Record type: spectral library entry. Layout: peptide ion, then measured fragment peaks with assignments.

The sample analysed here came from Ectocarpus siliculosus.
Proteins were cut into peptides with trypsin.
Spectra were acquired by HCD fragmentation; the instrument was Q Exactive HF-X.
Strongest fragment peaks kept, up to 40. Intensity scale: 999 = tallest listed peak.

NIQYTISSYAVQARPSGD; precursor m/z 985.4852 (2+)
- 136.076:63 = immonium Y
- 183.113:48
- 200.140:515 = a2
- 228.134:297 = b2
- 242.150:59 = internal IQ
- 245.162:74
- 264.135:90 = internal QY-CO
- 292.129:124 = internal QY
- 339.165:63 = b3-NH3
- 356.193:540 = b3
- 375.159:246
- 376.155:65
- 393.177:76 = internal QYT
- 488.253:59
- 489.243:43
- 519.258:144 = b4
- 531.252:168 = y5
- 585.264:55 = y6-NH3
- 602.291:394 = y6
- 620.305:92 = b5
- 698.352:57
- 713.323:60 = y7-NH3
- 715.380:123 = b6-H2O
- 716.375:73
- 730.349:345 = y7
- 829.417:230 = y8
- 854.407:45
- 862.925:83 = y16-H2O²⁺
- 863.422:102 = y16-H2O²⁺ isotope
- 900.455:354 = y9
- 1063.517:251 = y10
- 1099.574:52
- 1150.551:342 = y11
- 1237.582:999 = y12
- 1350.667:358 = y13
- 1451.718:464 = y14
- 1595.820:98 = b14
- 1597.780:51
- 1614.780:385 = y15
- 1742.834:97 = y16
How sure: very high